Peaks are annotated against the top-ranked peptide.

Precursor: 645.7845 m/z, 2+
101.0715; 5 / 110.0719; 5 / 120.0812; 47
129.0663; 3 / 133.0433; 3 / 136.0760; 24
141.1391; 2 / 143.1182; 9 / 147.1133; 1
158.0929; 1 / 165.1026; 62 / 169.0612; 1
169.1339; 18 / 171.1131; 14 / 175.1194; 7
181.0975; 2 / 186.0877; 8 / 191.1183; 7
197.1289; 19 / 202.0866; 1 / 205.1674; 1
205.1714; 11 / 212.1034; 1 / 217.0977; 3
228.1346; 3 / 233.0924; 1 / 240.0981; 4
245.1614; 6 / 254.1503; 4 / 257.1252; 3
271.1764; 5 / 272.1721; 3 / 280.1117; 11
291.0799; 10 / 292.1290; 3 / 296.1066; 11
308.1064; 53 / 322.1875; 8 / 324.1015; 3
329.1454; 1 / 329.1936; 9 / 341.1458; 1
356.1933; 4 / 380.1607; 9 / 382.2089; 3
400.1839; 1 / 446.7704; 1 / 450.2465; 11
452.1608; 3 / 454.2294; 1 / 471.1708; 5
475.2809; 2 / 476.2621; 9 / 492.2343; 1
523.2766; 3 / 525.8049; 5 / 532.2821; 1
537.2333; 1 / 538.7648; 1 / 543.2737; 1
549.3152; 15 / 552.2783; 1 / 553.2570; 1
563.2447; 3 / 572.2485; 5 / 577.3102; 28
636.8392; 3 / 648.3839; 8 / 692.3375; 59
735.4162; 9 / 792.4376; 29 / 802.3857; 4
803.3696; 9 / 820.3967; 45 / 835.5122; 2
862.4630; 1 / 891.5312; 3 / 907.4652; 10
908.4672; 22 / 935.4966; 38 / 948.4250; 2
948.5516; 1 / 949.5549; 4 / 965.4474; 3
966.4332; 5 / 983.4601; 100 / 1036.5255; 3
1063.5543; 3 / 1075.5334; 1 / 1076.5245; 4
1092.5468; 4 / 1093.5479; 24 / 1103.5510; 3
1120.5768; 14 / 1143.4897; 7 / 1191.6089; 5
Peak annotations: 175.1194 = y1 +R; 272.1721 = y2 +P; 329.1936 = y3 +G; 476.2621 = y4 +F; 577.3102 = y5 +T; 692.3375 = y6 +N(deam); 820.3967 = y7 +Q; 983.4601 = y8 +Y; 492.2343 = y8^2; 1143.4897 = y9 +C(cam); 572.2485 = y9^2; 308.1064 = b2 +FC(cam); 471.1708 = b3 +Y; 158.0929 = y1-NH3; 802.3857 = y7-H2O; 803.3696 = y7-NH3; 965.4474 = y8-H2O; 966.4332 = y8-NH3; 563.2447 = y9-H2O^2; 280.1117 = a2; 292.1290 = internal YQ; 296.1066 = internal C(cam)Y-CO; 324.1015 = internal C(cam)Y; 452.1608 = internal C(cam)YQ; 101.0715 = imm. Q; 120.0812 = imm. F; 133.0433 = imm. C(cam); 136.0760 = imm. Y
Suggested sequence: FC(cam)YQN(deam)TFGPR (confidence 99%)
Calculated mass: 1289.5499 Da; Taxon: Homo sapiens

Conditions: This one is from Homo sapiens. Recorded for this sample: strain: U2OS; material: cells; method: Q Exactive HF; fraction: F2. Proteolysis was carried out with trypsin. Precursor fragmentation: HCD.